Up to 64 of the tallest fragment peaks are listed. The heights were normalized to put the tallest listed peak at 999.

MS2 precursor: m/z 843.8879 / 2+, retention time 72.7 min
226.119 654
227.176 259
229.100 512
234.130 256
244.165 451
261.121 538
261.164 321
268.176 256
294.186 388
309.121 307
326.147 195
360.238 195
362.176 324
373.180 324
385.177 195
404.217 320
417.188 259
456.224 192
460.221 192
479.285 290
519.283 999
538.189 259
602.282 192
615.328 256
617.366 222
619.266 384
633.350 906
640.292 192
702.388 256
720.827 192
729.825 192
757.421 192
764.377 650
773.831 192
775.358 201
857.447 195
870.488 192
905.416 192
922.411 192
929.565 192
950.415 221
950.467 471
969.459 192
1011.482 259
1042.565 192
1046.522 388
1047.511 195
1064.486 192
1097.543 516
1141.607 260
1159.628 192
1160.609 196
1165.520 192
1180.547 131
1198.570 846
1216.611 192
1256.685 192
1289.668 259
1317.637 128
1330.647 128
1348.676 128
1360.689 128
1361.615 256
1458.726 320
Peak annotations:
294.186: y(2)
309.121: b(3)-17
326.147: b(3)
519.283: y(4)
764.377: y(6)
950.467: y(7)
1097.543: y(8)
1180.547: y(9)-18
1198.570: y(9)
1361.615: y(10)
Suggested sequence: NNPYTFWMNPQFK, 0.99
Elemental formula: C80H107N19O20S
Error: -2.8 ppm
Bonds covered: 7 of 12
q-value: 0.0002

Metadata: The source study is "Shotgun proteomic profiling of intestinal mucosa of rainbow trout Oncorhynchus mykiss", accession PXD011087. Sample species: Oncorhynchus mykiss. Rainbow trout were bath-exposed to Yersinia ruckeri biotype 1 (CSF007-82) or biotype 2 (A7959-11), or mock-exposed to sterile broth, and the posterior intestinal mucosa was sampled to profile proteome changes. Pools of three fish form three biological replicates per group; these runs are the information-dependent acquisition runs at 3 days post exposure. Sample details: material: posterior intestinal mucosa; treatment: mock exposure (sterile tryptic soya broth); time: 3 days post exposure; extract: FASP tryptic digest. Protease for the digest: trypsin. Mass spectrometer used: TripleTOF 5600.